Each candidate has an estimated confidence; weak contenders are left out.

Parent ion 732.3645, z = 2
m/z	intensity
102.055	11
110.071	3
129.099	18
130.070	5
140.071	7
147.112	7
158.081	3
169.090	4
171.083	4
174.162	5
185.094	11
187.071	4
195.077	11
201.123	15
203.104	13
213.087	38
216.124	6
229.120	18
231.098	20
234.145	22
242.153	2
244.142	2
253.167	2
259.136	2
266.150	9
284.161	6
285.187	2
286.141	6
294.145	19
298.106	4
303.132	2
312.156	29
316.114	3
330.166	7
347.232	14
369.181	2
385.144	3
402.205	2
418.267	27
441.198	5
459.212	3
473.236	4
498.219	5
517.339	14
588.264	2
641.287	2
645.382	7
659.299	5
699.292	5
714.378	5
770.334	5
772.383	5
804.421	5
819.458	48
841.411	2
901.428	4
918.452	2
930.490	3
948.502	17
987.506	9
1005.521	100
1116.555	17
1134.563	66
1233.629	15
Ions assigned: y1 +K (147.112), y2 +S (234.145), y3 +L (347.232), y4 +A (418.267), y5 +V (517.339), y8 +SSQ (819.458), y9 +E (948.502), y10 +G (1005.521), y11 +E (1134.563), y12 +V (1233.629), b2 +ET (231.098), b3 +V (330.166), b4 +E (459.212), y9-H2O (930.490), y10-H2O (987.506), y11-H2O (1116.555), b2-H2O (213.087), b3-H2O (312.156), b4-H2O (441.198), b5-H2O (498.219), a1 (102.055), a2 (203.104), internal EG (187.071), internal TV (201.123), internal VE (229.120), internal VEG (286.141), internal EGE-H2O (298.106), internal SSQ (303.132), internal EGE (316.114)
Best candidate: ETVEGESSQVALSK, firm
Modifications: none; Formula: C60H102N16O26; Monoisotopic mass: 1462.7151 Da; Cleavages seen: 10 of 13; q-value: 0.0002

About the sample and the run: Digest: trypsin.